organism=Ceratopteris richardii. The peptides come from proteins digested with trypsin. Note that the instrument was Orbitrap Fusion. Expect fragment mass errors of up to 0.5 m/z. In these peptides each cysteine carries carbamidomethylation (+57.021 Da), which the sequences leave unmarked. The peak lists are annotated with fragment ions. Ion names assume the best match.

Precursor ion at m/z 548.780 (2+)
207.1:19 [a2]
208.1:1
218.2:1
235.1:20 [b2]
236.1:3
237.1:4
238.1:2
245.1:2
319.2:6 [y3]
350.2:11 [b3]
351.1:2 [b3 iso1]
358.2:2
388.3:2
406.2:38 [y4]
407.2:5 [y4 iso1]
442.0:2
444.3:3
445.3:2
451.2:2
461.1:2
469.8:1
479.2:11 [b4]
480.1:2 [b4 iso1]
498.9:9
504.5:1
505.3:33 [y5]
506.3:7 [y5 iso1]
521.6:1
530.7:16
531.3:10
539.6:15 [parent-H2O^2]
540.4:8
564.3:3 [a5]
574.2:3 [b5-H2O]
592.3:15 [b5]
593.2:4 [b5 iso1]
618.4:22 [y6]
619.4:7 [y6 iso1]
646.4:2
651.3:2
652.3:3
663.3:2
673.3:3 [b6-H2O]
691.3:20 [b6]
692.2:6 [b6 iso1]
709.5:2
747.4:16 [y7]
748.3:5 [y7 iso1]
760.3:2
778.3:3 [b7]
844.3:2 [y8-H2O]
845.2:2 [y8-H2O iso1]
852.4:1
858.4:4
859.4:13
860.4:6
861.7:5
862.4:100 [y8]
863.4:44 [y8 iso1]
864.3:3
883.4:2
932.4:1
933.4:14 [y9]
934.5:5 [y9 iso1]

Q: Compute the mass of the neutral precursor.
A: Multiplying (m/z − 1.00728) by 2 gives a neutral mass of 1095.545 Da.

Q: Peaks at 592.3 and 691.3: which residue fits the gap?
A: The spacing comes out at 99.0. That corresponds to valine (V), residue mass 99.1.

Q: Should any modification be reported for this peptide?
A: Nope.

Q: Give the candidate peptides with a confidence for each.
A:
1. YADELVSTAK: secure, 99%